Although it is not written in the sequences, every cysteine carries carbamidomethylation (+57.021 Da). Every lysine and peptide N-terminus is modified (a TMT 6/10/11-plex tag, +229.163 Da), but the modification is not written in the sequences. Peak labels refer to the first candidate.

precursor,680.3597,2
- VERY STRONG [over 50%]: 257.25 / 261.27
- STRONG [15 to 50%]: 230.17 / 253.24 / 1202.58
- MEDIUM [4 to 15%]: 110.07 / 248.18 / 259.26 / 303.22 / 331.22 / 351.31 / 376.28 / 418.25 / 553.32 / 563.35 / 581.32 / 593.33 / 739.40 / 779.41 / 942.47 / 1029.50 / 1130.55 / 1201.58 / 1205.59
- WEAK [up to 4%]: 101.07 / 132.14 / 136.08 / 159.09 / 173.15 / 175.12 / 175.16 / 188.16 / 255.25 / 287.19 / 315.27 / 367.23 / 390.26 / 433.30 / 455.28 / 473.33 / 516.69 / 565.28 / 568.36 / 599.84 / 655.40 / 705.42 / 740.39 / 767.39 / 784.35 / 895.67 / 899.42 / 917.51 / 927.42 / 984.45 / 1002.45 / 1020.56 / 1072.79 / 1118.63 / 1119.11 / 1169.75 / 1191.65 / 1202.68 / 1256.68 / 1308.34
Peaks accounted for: 376.28 -> y1 +K, 433.30 -> y2 +G, 593.33 -> y3 +C, 779.41 -> y4 +W, 942.47 -> y5 +Y, 1029.50 -> y6 +S, 331.22 -> b1 +T, 418.25 -> b2 +S, 581.32 -> b3 +Y, 767.39 -> b4 +W, 927.42 -> b5 +C, 984.45 -> b6 +G, 303.22 -> a1, 390.26 -> a2, 553.32 -> a3, 739.40 -> a4, 899.42 -> a5, 136.08 -> imm(Y), 159.09 -> imm(W), 230.17 -> tag ion
First choice: TSYWCGK
Estimated confidence: confident
Modifications: only the fixed ones
Share of listed intensity explained: 28%
Backbone bonds with an ion: 6 of 6
Peptide ends: one end was not made by the enzyme
Stretches of unproven order: none

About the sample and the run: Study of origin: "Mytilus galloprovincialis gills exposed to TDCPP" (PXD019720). Organism: Mytilus galloprovincialis. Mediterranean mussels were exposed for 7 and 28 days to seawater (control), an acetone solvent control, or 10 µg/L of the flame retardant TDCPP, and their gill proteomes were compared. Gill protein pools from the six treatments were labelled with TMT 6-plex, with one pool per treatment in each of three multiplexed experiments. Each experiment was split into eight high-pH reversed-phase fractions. Experimental condition: run type: fraction series; material: gills; mixed conditions: control, solvent control (acetone) and TDCPP 10 µg/L at 7 and 28 days; extract: high pH reversed-phase peptide fraction; fraction: fraction 7. Proteolysis: trypsin. Instrument | LTQ Orbitrap Elite.